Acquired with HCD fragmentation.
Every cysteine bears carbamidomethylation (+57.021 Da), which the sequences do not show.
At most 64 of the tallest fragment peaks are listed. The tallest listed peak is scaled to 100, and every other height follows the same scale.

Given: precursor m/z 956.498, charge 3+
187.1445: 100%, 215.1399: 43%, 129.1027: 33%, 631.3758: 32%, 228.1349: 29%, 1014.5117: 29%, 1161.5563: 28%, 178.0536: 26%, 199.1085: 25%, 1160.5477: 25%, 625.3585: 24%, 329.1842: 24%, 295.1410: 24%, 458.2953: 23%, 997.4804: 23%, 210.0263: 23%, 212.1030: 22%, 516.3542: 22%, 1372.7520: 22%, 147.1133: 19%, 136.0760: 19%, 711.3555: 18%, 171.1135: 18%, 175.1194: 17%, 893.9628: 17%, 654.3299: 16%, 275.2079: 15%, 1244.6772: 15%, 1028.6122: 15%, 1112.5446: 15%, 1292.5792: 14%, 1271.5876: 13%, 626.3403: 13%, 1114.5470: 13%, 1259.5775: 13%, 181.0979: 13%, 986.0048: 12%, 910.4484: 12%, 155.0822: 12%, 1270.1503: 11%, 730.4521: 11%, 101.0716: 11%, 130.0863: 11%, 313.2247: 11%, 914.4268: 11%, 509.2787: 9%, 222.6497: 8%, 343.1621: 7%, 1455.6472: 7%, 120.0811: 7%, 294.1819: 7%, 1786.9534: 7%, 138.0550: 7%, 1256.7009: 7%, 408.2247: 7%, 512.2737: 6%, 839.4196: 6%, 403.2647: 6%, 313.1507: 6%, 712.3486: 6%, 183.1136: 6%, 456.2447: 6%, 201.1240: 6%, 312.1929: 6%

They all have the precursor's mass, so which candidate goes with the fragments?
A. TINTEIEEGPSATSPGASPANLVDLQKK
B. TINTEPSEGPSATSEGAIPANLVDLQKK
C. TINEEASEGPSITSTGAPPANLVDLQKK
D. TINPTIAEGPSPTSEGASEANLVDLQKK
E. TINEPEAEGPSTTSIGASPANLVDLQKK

D
Ion matches (b and y): 10 for A, 10 for B, 10 for C, 17 for D and 10 for E.

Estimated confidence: confident, 99%
Fragment ions:
* 187.1445 = a2
* 215.1399 = b2
* 129.1027 = y1-H2O
* 631.3758 = y5
* 228.1349 = internal IN
* 1014.5117 = y20++
* 1161.5563 = b12-NH3
* 199.1085 = internal PT
* 329.1842 = b3
* 295.1410 = internal NPT-H2O
* 212.1030 = internal NP
* 516.3542 = y4
* 1372.7520 = y13
* 147.1133 = y1
* 171.1135 = internal PT-CO
* 893.9628 = y17++
* 275.2079 = y2
* 1244.6772 = y11
* 1028.6122 = y9
* 1114.5470 = y22++
* 181.0979 = internal PT-H2O
* 986.0048 = y19++
* 155.0822 = internal GP
* 1270.1503 = y25++
* 730.4521 = y6
* 101.0716 = immonium Q
* 130.0863 = y1-NH3
* 509.2787 = b5-H2O
* 294.1819 = internal PTI-H2O
* 1786.9534 = y17
* 408.2247 = b4-H2O
* 512.2737 = internal PTIAE
* 403.2647 = y3
* 313.1507 = internal NPT
* 456.2447 = internal VDLQ
* 312.1929 = internal PTI